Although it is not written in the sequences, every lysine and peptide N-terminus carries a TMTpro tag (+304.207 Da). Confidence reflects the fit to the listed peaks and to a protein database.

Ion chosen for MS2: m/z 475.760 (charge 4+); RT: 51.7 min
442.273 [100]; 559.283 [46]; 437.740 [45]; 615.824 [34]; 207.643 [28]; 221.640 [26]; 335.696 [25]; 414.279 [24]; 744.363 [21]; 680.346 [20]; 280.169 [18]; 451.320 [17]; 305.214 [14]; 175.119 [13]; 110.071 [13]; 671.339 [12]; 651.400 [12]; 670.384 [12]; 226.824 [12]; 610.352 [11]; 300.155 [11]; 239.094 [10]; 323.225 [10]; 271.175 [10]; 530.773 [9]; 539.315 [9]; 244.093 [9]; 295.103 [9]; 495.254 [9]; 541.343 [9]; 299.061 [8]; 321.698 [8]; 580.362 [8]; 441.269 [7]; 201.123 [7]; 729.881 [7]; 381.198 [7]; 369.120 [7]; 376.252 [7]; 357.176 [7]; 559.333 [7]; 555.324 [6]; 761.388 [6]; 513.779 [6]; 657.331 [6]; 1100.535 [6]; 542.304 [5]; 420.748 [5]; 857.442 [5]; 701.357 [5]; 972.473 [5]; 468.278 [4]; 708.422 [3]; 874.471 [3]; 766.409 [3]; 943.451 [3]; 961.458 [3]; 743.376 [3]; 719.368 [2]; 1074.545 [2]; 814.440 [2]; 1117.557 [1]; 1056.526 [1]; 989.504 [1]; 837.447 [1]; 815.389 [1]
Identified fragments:
175.119 y1 +R
559.333 y4 +EVR
280.169 y4²⁺
761.388 y6 +SD
381.198 y6²⁺
874.471 y7 +I
437.740 y7²⁺
989.504 y8 +D
495.254 y8²⁺
530.773 y9²⁺ +A
1117.557 y10 +G
559.283 y10²⁺
615.824 y11²⁺ +L
680.346 y12²⁺ +E
729.881 y13²⁺ +V
442.273 b1 +H
221.640 b1²⁺
541.343 b2 +V
271.175 b2²⁺
670.384 b3 +E
335.696 b3²⁺
420.748 b5²⁺ +LG
513.779 b7²⁺ +AD
542.304 y4-NH3
657.331 y5-NH3
743.376 y6-H2O
744.363 y6-NH3
857.442 y7-NH3
972.473 y8-NH3
1100.535 y10-NH3
414.279 a1
201.123 IS internal
244.093 GAD internal
300.155 ELG internal
357.176 LGAD internal
110.071 H immonium
305.214 tag ion
Peptide matches:
* HVELGADISDEVRR - 0.99
Modified residues: only the fixed ones
Elemental formula: C74[13C]7H135N23[15N]2O27
Calculated mass: 1899.0135 Da
Share of listed intensity explained: 72%
Bond coverage: 10 of 13
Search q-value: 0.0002
Precursor neutral mass: 1899.011 Da
Residues the ladder does not order: S9-D10, E11-R13

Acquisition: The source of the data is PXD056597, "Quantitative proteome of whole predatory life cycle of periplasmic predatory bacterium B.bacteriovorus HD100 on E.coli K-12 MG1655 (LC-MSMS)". Sample organism: Bdellovibrio bacteriovorus HD100. Sample details: strain: HD100 and K-12 MG1655; material: cell pellet; genotype: wild type; medium: Ca/HEPES buffer. The peptides result from digestion with trypsin. Which instrument? Orbitrap Fusion Lumos.